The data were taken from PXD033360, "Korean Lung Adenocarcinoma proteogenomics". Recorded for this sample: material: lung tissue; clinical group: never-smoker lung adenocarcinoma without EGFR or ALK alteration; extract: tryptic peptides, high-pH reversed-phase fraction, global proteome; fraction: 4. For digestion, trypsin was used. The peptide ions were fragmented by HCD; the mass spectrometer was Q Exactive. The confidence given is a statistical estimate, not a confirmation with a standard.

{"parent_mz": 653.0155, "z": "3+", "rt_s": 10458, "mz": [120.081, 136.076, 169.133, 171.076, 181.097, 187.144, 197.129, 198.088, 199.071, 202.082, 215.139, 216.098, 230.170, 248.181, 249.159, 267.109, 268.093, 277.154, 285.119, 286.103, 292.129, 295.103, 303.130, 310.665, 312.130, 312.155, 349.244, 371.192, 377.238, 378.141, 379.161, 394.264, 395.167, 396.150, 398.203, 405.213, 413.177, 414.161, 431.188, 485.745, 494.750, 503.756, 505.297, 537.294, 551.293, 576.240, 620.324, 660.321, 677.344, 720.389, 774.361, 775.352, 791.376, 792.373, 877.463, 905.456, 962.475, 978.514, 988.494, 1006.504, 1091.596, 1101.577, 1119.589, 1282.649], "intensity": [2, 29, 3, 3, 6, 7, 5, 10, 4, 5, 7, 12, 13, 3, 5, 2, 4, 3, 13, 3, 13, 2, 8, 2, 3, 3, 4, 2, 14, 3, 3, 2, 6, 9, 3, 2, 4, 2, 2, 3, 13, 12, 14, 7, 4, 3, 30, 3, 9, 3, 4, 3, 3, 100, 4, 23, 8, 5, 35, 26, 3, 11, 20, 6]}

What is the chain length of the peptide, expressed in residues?
15 residues long.

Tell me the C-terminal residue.
Leucine or isoleucine (L/I)

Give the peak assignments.
* 377.238 = b1
* 505.297 = b2
* 620.324 = b3
* 677.344 = b4
* 792.373 = b5
* 905.456 = b6
* 1006.504 = b7
* 1119.589 = b8
* 1282.649 = b9
* 660.321 = b4-NH3
* 774.361 = b5-H2O
* 775.352 = b5-NH3
* 988.494 = b7-H2O
* 1101.577 = b8-H2O
* 349.244 = a1
* 877.463 = a6
* 978.514 = a7
* 1091.596 = a8
* 187.144 = LT-CO internal
* 197.129 = LT-H2O internal
* 198.088 = QS-H2O internal
* 202.082 = SN internal
* 215.139 = LT internal
* 216.098 = QS internal
* 249.159 = LY-CO internal
* 277.154 = LY internal
* 285.119 = SNT-H2O internal
* 292.129 = YQ internal
* 303.130 = SNT internal
* 379.161 = YQS internal
* 405.213 = LYQ internal
* 431.188 = QSNT internal
* 120.081 = F immonium
* 136.076 = Y immonium
* 230.170 = whole tag

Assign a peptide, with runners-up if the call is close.
(+229.16)-FQDGDLTLYQSNTIL [probable, 90%]

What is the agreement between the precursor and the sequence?
The deviation from the calculated m/z of 653.0087 is +10.4 ppm.

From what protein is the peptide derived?
Glutathione S-transferase P (GSTP1, P09211), residues 56 to 70.